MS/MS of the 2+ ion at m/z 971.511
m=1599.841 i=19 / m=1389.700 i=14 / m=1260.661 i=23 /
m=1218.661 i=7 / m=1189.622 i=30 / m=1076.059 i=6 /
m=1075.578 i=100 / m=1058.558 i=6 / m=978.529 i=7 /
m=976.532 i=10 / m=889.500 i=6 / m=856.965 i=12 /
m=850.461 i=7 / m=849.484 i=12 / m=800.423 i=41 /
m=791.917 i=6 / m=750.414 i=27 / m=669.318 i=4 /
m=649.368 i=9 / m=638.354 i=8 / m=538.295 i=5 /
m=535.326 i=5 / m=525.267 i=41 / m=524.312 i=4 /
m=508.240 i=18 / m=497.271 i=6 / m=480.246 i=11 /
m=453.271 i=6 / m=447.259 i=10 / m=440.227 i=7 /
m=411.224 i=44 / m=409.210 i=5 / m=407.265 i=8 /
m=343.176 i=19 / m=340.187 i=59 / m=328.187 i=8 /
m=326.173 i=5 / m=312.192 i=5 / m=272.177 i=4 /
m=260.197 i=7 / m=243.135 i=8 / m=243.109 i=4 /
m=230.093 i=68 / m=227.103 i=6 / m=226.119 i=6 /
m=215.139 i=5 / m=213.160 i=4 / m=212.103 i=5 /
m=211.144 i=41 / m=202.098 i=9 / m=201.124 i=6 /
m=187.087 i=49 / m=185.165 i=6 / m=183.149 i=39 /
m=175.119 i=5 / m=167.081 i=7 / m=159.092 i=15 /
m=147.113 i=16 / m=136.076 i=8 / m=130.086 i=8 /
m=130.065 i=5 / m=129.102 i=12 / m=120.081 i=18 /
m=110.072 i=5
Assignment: [Carbamyl]-WLPLEANPEVTNQFLK - 0.99
Monoisotopic mass: 1940.9996 Da | Intensity explained: 79% | Bonds covered: 15 of 15 | Protein: Ubiquitin carboxyl-terminal hydrolase isozyme L3 (UCHL3, P15374) | Location: 6-21 | Taxon: Homo sapiens | Residues the ladder does not order: none
Identified fragments: 120.081 [Imm-F] | 129.102 [y1-18] | 130.086 [y1-17] | 147.113 [y1] | 159.092 [Imm-W] | 183.149 [LP-28 internal] | 201.124 [VT internal] | 202.098 [a1] | 211.144 [LP internal] | 212.103 [NP internal] | 215.139 [LE-28 internal] | 227.103 [PE internal] | 230.093 [b1] | 243.109 [NQ internal] | 243.135 [LE internal] | 260.197 [y2] | 326.173 [PEV internal] | 340.187 [PLE internal] | 343.176 [b2] | 407.265 [y3] | 411.224 [PLEA internal] | 440.227 [b3] | 453.271 [LPLE internal] | 525.267 [PLEAN internal] | 535.326 [y4] | 538.295 [y9^2] | 649.368 [y5] | 669.318 [PEVTNQ internal] | 750.414 [y6] | 791.917 [y14-17^2] | 800.423 [y14^2] | 849.484 [y7] | 856.965 [y15^2] | 978.529 [y8] | 1058.558 [y9-17] | 1075.578 [y9] | 1189.622 [y10] | 1260.661 [y11] | 1389.700 [y12] | 1599.841 [y14]

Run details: Sampled organism(s): Homo sapiens. Experimental condition: material: cell line; strain: KURAMOCHI. Proteins were digested with trypsin. The experiment used HCD for fragmentation.